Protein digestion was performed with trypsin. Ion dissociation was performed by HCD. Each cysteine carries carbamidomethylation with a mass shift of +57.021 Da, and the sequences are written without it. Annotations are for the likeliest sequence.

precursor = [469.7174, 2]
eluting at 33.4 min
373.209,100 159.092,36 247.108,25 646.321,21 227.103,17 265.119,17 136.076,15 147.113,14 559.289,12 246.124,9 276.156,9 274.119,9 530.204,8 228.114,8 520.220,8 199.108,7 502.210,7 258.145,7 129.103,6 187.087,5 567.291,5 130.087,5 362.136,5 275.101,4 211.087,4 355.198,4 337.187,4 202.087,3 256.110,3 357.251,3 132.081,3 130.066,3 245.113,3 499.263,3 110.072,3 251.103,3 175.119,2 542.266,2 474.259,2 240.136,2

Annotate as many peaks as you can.
147.11	y1
276.16	y2
373.21	y3
559.29	y4
646.32	y5
129.10	y1-H2O
130.09	y1-NH3
258.15	y2-H2O
355.20	y3-H2O
542.27	y4-NH3
275.10	b2-H2O
362.14	b3-H2O
265.12	a2
199.11	internal PE-CO
227.10	internal PE
246.12	internal SW-CO
251.10	internal YS
256.11	internal SW-H2O
274.12	internal SW
136.08	immonium Y
159.09	immonium W

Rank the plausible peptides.
EYSWPEK - high

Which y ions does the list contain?
y1, y2, y3, y4 and y5.